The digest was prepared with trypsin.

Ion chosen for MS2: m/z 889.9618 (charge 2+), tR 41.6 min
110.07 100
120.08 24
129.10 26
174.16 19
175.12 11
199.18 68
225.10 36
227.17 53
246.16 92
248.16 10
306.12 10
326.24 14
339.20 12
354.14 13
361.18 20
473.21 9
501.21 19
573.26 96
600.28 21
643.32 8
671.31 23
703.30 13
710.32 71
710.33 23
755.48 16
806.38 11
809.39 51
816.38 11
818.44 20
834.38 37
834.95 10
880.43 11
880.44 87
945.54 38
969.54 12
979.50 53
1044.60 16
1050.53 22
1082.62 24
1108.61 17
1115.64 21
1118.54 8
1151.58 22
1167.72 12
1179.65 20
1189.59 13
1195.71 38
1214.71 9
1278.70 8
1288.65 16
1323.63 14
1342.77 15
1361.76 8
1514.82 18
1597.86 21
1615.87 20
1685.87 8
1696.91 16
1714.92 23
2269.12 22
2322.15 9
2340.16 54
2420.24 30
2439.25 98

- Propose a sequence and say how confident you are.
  {"HSEFVAYPIQLM(+15.99)VTK": "99%"}

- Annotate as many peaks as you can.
  H immonium (110.07) | F immonium (120.08) | y1-H2O (129.10) | b2 (225.10) | y2 (248.16) | internal PIQ (339.20) | b3 (354.14) | a4 (473.21) | b4 (501.21) | b5 (600.28) | a6 (643.32) | b6 (671.31) | a7 (806.38) | b7-H2O (816.38) | b7 (834.38) | y8 (945.54) | y9 (1108.61) | y10-CH4SO (1115.64) | y10 (1179.65) | y11-CH4SO (1214.71) | y11 (1278.70)

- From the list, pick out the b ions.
  b2, b3, b4, b5, b6 and b7.

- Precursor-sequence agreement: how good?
  Calculation gives m/z 889.9609, hence an error of +1.0 ppm.